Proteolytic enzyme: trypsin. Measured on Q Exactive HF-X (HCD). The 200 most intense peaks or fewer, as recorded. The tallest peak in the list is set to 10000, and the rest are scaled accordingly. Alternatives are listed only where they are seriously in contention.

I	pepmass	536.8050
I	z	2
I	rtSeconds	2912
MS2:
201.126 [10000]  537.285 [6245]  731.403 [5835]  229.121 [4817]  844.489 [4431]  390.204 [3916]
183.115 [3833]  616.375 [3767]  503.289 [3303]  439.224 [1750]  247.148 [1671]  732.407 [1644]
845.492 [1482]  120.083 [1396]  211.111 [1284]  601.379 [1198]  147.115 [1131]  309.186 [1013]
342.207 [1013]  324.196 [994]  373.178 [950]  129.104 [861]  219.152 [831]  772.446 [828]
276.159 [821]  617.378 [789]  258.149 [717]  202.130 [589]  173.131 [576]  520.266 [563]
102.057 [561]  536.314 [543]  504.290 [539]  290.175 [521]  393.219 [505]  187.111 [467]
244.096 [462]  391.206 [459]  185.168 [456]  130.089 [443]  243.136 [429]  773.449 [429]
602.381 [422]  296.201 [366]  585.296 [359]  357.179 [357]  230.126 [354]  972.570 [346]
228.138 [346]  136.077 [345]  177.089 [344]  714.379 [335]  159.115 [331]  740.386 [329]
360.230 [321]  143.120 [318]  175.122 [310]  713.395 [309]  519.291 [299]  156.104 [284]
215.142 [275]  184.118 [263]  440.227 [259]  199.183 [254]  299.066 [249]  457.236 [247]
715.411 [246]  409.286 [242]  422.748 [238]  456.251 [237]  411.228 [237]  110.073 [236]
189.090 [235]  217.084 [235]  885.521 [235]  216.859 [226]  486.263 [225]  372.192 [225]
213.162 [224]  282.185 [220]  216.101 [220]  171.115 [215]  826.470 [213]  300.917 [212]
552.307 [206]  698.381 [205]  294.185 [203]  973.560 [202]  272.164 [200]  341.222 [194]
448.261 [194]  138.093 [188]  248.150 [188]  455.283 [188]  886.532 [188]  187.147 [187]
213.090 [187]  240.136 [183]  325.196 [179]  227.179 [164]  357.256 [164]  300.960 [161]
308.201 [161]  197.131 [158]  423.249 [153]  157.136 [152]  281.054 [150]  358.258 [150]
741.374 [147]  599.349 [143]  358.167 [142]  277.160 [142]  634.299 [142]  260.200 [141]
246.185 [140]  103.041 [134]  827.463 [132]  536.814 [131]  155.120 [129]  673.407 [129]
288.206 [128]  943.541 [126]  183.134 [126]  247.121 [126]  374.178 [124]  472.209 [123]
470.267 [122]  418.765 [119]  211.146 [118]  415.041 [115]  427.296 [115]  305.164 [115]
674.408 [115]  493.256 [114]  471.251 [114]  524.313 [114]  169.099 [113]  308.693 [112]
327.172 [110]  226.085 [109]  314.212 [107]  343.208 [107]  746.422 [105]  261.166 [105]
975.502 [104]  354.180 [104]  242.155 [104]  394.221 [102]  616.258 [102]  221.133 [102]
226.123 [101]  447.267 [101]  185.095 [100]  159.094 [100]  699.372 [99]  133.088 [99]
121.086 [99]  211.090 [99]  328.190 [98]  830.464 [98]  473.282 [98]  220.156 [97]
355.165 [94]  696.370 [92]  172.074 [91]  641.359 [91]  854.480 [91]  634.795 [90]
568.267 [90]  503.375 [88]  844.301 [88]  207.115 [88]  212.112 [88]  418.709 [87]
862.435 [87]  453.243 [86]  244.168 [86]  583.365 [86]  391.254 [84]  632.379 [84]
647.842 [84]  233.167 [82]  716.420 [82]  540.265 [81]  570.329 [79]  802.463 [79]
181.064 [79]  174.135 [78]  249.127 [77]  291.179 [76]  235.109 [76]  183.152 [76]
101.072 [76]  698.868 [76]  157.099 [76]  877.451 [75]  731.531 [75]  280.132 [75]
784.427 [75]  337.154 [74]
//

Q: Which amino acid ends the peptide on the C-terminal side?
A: That is lysine (K).

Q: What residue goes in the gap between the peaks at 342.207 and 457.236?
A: That is a gap of 115.029, so it matches aspartate (D) (residue mass 115.027).

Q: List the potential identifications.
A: EVLDLINEK
Reliability: 99%

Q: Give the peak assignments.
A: 102.06 -> a1 | 129.10 -> y1-18 | 130.09 -> y1-17 | 147.12 -> y1 | 185.17 -> internal VL-28 | 199.18 -> internal LI-28 | 201.13 -> a2 | 202.13 -> a2 M+1 | 211.11 -> b2-18 | 212.11 -> b2-18 M+1 | 213.16 -> internal VL | 216.10 -> internal NE-28 | 226.09 -> internal NE-18 | 227.18 -> internal LI | 228.14 -> internal IN | 229.12 -> b2 | 230.13 -> b2 M+1 | 244.10 -> internal NE | 258.15 -> y2-18 | 276.16 -> y2 | 277.16 -> y2 M+1 | 308.69 -> y5(2+) | 314.21 -> a3 | 324.20 -> b3-18 | 328.19 -> internal VLD | 341.22 -> internal LIN | 342.21 -> b3 | 343.21 -> b3 M+1 | 357.18 -> internal INE | 372.19 -> y3-18 | 373.18 -> y3-17 | 374.18 -> y3-17 M+1 | 390.20 -> y3 | 391.21 -> y3 M+1 | 422.75 -> y7(2+) | 423.25 -> y7(2+) M+1 | 439.22 -> b4-18 | 440.23 -> b4-18 M+1 | 456.25 -> internal DLIN | 457.24 -> b4 | 470.27 -> internal LINE | 486.26 -> y4-17 | 503.29 -> y4 | 504.29 -> y4 M+1 | 552.31 -> b5-18 | 599.35 -> y5-17 | 616.38 -> y5 | 617.38 -> y5 M+1 | 713.40 -> y6-18 | 714.38 -> y6-17 | 731.40 -> y6 | 732.41 -> y6 M+1 | 844.49 -> y7 | 845.49 -> y7 M+1

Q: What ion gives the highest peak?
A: For m/z 201.126, the assignment is a2: the first 2 residues (EV), charge 1+, minus CO.

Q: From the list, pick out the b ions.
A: b2, b3 and b4.